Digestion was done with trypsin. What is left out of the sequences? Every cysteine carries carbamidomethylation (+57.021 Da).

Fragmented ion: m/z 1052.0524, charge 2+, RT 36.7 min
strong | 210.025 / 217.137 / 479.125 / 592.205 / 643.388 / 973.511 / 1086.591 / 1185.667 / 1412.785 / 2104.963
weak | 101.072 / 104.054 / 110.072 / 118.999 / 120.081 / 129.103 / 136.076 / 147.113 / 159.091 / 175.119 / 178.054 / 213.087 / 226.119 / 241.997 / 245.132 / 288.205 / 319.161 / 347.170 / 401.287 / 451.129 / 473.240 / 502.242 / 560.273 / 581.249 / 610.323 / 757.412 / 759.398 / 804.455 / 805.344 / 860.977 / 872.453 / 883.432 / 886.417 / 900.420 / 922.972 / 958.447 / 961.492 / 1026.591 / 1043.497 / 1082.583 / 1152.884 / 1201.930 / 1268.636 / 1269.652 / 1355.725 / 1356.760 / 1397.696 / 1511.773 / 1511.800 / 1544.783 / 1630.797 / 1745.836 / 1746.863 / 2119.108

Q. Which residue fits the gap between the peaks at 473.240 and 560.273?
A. The gap is 87.033, which matches serine (S), residue mass 87.032.

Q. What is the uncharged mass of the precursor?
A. Computed: 2102.090 Da. Method: (m/z − 1.00728) × 2.

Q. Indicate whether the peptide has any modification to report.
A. Nope.

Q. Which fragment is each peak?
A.
  104.054 Imm-M
  175.119 y1
  217.137 a2
  245.132 b2
  288.205 y2
  401.287 y3
  473.240 b4
  560.273 b5
  643.388 y6
  805.344 b8
  872.453 y8
  900.420 b9-H2O
  973.511 y9
  1086.591 y10
  1185.667 y11
  1412.785 y14

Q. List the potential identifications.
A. MILDSMGGIVLTNDGNAILR
Assignment confidence: 0.99
Other possibilities: none

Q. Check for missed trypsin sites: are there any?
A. No missed sites.

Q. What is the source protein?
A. T-complex protein 1 subunit gamma (ACA1_064700, L8GYS4), residues 47 to 66.